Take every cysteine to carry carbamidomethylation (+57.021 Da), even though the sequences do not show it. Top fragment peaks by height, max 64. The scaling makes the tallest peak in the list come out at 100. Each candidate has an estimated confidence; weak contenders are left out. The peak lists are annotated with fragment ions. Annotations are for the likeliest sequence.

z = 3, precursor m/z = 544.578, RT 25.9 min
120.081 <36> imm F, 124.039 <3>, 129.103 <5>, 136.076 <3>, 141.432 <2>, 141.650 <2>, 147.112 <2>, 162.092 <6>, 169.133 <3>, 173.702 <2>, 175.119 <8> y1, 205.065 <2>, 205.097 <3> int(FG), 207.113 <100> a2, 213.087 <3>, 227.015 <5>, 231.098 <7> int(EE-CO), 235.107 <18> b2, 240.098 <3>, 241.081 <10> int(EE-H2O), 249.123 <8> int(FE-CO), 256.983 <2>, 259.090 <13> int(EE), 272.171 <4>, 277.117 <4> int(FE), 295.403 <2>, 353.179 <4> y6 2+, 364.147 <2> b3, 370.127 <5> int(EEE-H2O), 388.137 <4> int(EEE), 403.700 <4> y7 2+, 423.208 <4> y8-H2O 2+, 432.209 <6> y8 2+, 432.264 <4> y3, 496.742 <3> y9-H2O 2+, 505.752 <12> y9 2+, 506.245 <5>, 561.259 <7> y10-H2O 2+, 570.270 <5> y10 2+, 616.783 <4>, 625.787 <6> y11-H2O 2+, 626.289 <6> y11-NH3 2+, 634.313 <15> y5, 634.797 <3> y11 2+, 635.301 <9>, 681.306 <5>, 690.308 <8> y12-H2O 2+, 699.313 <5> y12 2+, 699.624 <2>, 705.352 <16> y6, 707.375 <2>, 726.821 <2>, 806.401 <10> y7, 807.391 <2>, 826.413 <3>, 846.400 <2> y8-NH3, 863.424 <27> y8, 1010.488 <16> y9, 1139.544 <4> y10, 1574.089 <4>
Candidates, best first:
#1 SFEEEFGTASDKER (prob. 0.99)
Elemental formula: C69H102N18O28
Calculated monoisotopic mass: 1630.7111 Da
Intensity explained: 82%
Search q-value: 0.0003
Protein match: Crooked neck-like protein 1 (CRNKL1, Q9BZJ0)
Residues: 760-773

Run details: The biological material was derived from Homo sapiens. Enzymatic digestion was performed using trypsin. Acquisition: HCD on Orbitrap Exploris 480.